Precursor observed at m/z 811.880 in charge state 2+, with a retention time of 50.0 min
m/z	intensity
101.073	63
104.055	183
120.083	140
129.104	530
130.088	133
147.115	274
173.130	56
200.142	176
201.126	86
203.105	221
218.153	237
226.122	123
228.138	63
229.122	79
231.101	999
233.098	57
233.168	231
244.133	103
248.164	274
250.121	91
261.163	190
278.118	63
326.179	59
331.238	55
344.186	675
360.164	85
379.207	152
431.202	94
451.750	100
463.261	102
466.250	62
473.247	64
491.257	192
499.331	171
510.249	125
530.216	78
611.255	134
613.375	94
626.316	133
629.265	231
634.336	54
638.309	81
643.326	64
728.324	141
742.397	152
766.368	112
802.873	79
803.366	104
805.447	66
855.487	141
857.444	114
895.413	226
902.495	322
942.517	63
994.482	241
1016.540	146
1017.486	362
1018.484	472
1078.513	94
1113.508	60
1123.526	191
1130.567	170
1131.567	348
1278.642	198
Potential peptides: {"C[Pyro-carbamidomethyl]LDKEVEQQMMTK": "favoured"}
Measured neutral mass: 1621.745 Da
Fragment assignments:
101.073	63	immonium Q
104.055	183	immonium M
120.083	140	none
129.104	530	y1-18
130.088	133	y1-17
147.115	274	y1
173.130	56	none
200.142	176	none
201.126	86	none
203.105	221	none
218.153	237	none
226.122	123	none
228.138	63	none
229.122	79	none
231.101	999	none
233.098	57	none
233.168	231	none
244.133	103	none
248.164	274	y2
250.121	91	none
261.163	190	none
278.118	63	none
326.179	59	none
331.238	55	none
344.186	675	none
360.164	85	none
379.207	152	y3
431.202	94	none
451.750	100	none
463.261	102	none
466.250	62	none
473.247	64	none
491.257	192	none
499.331	171	none
510.249	125	y4
530.216	78	none
611.255	134	b5-18
613.375	94	none
626.316	133	y10(2+)
629.265	231	b5
634.336	54	none
638.309	81	y5
643.326	64	none
728.324	141	none
742.397	152	none
766.368	112	y6
802.873	79	prec-18(2+)
803.366	104	prec-17(2+)
805.447	66	none
855.487	141	none
857.444	114	none
895.413	226	y7
902.495	322	none
942.517	63	none
994.482	241	y8
1016.540	146	none
1017.486	362	none
1018.484	472	none
1078.513	94	none
1113.508	60	b9
1123.526	191	y9
1130.567	170	none
1131.567	348	none
1278.642	198	none

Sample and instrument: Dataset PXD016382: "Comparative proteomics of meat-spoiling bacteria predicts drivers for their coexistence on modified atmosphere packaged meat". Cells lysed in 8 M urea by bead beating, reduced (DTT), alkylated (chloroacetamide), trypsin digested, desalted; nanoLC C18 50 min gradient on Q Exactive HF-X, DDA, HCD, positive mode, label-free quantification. The sample: material: bacterial cells; medium: meat simulation medium; time: exponential growth phase. Digest: trypsin. Instrument: Q Exactive HF-X (fragmentation by HCD).